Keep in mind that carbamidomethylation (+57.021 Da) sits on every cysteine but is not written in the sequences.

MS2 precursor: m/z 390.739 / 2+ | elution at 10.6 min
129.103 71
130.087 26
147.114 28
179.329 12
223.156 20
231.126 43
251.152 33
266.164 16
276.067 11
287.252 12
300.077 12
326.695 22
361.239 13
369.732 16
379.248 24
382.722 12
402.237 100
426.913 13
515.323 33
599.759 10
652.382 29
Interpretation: KHIPSAK, probability 99%
Mods: none; Elemental formula: C35H61N11O9; Theoretical neutral mass: 779.4654 Da; Neutral mass: 779.463 Da
Explained peaks:
402.237	y(4)
129.103	y(1)-18
251.152	internal HI
515.323	y(5)
652.382	y(6)
147.114	y(1)
130.087	y(1)-17
379.248	b(3)
326.695	y(6)^2+
223.156	internal HI-28
266.164	b(2)
361.239	b(3)-18

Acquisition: The digest was prepared with trypsin. Fragmentation: HCD; instrument: Orbitrap Exploris 480.